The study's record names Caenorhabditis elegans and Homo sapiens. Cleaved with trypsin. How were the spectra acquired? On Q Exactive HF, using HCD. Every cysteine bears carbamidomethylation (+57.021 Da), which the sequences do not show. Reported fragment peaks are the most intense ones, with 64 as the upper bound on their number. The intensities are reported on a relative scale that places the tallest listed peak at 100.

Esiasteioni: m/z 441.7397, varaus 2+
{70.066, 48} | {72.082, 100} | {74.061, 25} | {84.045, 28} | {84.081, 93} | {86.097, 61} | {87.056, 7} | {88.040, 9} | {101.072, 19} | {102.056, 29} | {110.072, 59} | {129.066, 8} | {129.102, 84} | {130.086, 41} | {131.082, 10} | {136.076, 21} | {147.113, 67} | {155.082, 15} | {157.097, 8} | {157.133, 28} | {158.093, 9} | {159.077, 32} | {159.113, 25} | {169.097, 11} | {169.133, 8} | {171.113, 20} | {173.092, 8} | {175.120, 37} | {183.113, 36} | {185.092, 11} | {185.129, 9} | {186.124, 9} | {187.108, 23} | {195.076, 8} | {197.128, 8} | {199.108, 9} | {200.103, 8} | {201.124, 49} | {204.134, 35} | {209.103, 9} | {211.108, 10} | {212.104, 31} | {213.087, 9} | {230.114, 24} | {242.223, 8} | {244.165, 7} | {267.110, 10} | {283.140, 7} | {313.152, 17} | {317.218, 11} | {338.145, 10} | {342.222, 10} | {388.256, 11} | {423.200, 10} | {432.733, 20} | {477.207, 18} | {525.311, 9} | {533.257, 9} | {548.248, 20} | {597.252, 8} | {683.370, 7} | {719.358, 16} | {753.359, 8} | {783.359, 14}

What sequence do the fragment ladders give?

The precursor is at m/z 441.7397, its charge is 2+, and its neutral mass is 881.465 Da.

y-ion series, C-terminus onward, starting at 19.018 (water plus a proton):
y1 147.113: +128.095 = K
y2 204.134: +57.021 = G
y3 317.218: +113.084 = L/I
y4 388.256: +71.038 = A
y5 525.311: +137.055 = H
Subtract the last y ion from the whole peptide (MH+): 357.16 = a stretch of undetermined residues

Reading, N- to C-terminus: {357.16}HALGK (unresolved stretches are given as masses). Any L could be I.

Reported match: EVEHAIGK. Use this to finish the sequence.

357.16: EVE, 357.154 by calculation
Total: 881.461 Da calculated, 881.465 Da from the precursor.

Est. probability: 0.99
Annotation:
72.082,imm V
84.045,imm E-H2O
84.081,imm K-NH3
86.097,imm L/I
102.056,a1
110.072,imm H
129.102,y1-H2O
130.086,y1-NH3
147.113,y1
186.124,y2-H2O
187.108,y2-NH3
201.124,a2
204.134,y2
211.108,b2-H2O
317.218,y3
338.145,internal-EHA
388.256,y4
432.733,p-H2O²⁺
477.207,b4-H2O
525.311,y5
548.248,b5-H2O